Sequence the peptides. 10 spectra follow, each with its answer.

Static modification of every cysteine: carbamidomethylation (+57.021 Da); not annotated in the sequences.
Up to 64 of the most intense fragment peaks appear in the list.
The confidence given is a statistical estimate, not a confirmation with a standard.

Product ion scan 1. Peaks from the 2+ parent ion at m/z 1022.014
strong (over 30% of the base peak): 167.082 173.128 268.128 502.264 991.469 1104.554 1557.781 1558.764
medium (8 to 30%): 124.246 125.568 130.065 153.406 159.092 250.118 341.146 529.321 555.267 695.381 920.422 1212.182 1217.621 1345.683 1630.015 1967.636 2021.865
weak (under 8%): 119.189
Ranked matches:
1. SLPSTPDGAILASTTEPTER [90%]
Neutral mass: 2042.013 Da
Ions assigned: {"502.264": "y4", "920.422": "y8", "991.469": "y9", "1104.554": "y10", "1217.621": "y11", "1345.683": "y13", "1557.781": "y15", "173.128": "a2", "341.146": "internal-PDGA"}

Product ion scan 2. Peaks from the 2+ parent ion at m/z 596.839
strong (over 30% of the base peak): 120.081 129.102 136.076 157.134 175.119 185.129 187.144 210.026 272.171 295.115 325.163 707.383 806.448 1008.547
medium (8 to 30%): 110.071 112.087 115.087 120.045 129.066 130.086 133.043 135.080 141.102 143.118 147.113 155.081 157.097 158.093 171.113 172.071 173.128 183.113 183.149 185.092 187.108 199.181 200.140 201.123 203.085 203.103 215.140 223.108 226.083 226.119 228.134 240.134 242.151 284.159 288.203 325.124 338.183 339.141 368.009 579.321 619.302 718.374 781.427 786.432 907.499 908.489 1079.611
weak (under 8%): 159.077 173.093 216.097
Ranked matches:
1. LATTVQQIYR [99%]
Neutral mass: 1191.663 Da
Ions assigned: {"175.119": "y1", "338.183": "y2", "579.321": "y4", "707.383": "y5", "806.448": "y6", "907.499": "y7", "1008.547": "y8", "185.129": "b2", "158.093": "y1-NH3", "157.134": "a2", "112.087": "R-NH3 immonium", "136.076": "Y immonium"}

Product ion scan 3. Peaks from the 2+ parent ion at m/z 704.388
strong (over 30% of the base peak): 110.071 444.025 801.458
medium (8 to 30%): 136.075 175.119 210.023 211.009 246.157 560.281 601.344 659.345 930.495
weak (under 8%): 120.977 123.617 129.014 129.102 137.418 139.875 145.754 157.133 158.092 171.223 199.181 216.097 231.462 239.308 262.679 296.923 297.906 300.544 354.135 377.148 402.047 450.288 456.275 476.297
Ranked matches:
1. LLNHESLGAVQAR [90%]
Neutral mass: 1406.761 Da
Ions assigned: {"175.119": "y1", "246.157": "y2", "601.344": "y6", "801.458": "y8", "930.495": "y9", "158.092": "y1-NH3", "199.181": "a2", "110.071": "H immonium"}

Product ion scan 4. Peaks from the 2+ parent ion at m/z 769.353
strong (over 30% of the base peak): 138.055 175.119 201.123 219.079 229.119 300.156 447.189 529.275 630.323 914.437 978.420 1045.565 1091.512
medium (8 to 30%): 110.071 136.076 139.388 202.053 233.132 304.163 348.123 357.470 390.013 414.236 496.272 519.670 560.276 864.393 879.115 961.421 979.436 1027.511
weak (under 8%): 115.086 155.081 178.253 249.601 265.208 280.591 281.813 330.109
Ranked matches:
1. VEAM[+15.9949]INSM[+15.9949]TPQER [99%]
Neutral mass: 1536.691 Da
Ions assigned: {"175.119": "y1", "304.163": "y2", "529.275": "y4", "630.323": "y5", "864.393": "y7", "978.420": "y8", "1091.512": "y9", "229.119": "b2", "300.156": "b3", "447.189": "b4", "560.276": "b5", "914.437": "y8-CH4SO", "201.123": "a2", "219.079": "internal-AM[+15.9949]", "348.123": "internal-EAM[+15.9949]"}

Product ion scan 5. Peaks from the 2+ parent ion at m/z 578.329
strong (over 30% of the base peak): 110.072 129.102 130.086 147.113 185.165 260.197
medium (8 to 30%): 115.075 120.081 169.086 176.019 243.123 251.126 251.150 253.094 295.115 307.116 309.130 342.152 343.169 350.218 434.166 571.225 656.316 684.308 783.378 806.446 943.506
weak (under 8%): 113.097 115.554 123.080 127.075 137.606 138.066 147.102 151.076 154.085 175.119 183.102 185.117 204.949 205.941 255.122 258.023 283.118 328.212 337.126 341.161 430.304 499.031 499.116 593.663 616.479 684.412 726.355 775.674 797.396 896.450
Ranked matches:
1. VLHDNFGIIK [99%]
Neutral mass: 1154.643 Da
Ions assigned: {"147.113": "y1", "260.197": "y2", "430.304": "y4", "806.446": "y7", "943.506": "y8", "350.218": "b3", "726.355": "b6", "783.378": "b7", "896.450": "b8", "129.102": "y1-H2O", "130.086": "y1-NH3", "185.165": "a2", "251.150": "internal-LH", "253.094": "internal-HD", "434.166": "internal-DNFG", "110.072": "H immonium", "120.081": "F immonium"}

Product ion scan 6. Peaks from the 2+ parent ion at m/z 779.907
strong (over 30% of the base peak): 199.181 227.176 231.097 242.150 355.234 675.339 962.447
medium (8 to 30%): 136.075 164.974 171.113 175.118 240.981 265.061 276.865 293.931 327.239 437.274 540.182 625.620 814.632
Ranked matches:
1. ILAGLETADSGDIQR [90%]
Neutral mass: 1557.799 Da
Ions assigned: {"175.118": "y1", "675.339": "y6", "962.447": "y9", "227.176": "b2", "355.234": "b4", "199.181": "a2", "327.239": "a4", "171.113": "internal-GL", "231.097": "internal-ET", "242.150": "internal-IQ"}

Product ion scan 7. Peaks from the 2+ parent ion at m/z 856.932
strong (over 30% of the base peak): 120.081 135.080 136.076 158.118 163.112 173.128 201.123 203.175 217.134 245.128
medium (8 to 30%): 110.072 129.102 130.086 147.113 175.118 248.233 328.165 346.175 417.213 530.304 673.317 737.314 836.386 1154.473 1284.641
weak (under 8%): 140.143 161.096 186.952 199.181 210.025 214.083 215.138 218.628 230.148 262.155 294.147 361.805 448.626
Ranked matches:
1. TVFPFTAIVGQEEM[+15.9949]K [90%]
Neutral mass: 1711.849 Da
Ions assigned: {"147.113": "y1", "294.147": "y2", "737.314": "y6", "836.386": "y7", "201.123": "b2", "129.102": "y1-H2O", "130.086": "y1-NH3", "230.148": "y2-CH4SO", "673.317": "y6-CH4SO", "173.128": "a2", "328.165": "internal-PFT-H2O", "346.175": "internal-PFT", "417.213": "internal-PFTA", "120.081": "F immonium"}

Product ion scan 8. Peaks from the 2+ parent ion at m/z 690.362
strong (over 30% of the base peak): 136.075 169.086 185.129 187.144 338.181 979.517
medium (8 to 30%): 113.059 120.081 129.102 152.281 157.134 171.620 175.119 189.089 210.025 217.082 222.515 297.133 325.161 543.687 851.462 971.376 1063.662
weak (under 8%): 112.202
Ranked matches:
1. LASEGASVVIDYR [90%]
Neutral mass: 1378.709 Da
Ions assigned: {"175.119": "y1", "338.181": "y2", "851.462": "y7", "979.517": "y9", "185.129": "b2", "157.134": "a2", "189.089": "internal-SE-CO", "217.082": "internal-SE", "136.075": "Y immonium"}

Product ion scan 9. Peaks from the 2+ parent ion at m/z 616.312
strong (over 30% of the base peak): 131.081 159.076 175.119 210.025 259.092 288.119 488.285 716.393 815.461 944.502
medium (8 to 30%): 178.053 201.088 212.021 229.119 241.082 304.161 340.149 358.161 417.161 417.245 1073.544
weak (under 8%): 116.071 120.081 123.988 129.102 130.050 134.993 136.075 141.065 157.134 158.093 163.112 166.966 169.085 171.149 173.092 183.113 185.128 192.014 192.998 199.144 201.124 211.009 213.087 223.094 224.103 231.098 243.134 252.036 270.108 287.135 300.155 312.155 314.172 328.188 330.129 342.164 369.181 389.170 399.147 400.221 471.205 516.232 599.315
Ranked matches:
1. SAEEVVEALER [99%]
Neutral mass: 1230.609 Da
Ions assigned: {"175.119": "y1", "304.161": "y2", "417.245": "y3", "488.285": "y4", "716.393": "y6", "815.461": "y7", "944.502": "y8", "1073.544": "y9", "159.076": "b2", "288.119": "b3", "417.161": "b4", "516.232": "b5", "158.093": "y1-NH3", "287.135": "y2-NH3", "400.221": "y3-NH3", "599.315": "y5-H2O", "141.065": "b2-H2O", "270.108": "b3-H2O", "399.147": "b4-H2O", "131.081": "a2", "157.134": "internal-AL-CO", "171.149": "internal-VV-CO", "173.092": "internal-AE-CO", "185.128": "internal-AL", "199.144": "internal-VV", "201.088": "internal-AE", "201.124": "internal-EV-CO", "229.119": "internal-EV", "231.098": "internal-EE-CO", "241.082": "internal-EE-H2O", "243.134": "internal-LE", "259.092": "internal-EE", "300.155": "internal-VEA", "314.172": "internal-EAL", "328.188": "internal-EVV", "330.129": "internal-AEE", "340.149": "internal-EEV-H2O", "358.161": "internal-EEV"}

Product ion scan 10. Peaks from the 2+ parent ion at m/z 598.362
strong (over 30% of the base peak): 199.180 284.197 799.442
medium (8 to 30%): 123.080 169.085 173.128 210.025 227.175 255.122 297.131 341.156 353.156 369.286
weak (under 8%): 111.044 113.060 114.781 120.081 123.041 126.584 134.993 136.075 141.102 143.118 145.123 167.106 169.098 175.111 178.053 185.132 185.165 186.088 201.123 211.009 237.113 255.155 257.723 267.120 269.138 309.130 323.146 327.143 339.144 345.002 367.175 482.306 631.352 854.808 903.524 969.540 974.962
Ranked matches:
1. LLGLPAGTVAQR [90%]
Neutral mass: 1194.709 Da
Ions assigned: {"631.352": "y6", "799.442": "y8", "969.540": "y10", "227.175": "b2", "284.197": "b3", "199.180": "a2", "141.102": "internal-PA-CO", "169.098": "internal-PA", "173.128": "internal-TV-CO", "201.123": "internal-TV"}

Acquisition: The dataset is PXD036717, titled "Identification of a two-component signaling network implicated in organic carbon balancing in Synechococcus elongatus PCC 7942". Source organism: Synechococcus elongatus PCC 7942 = FACHB-805. Enzyme: trypsin. Instrument = Q Exactive. Processing: isotope clusters collapsed and converted to charge 1; other peaks left as measured.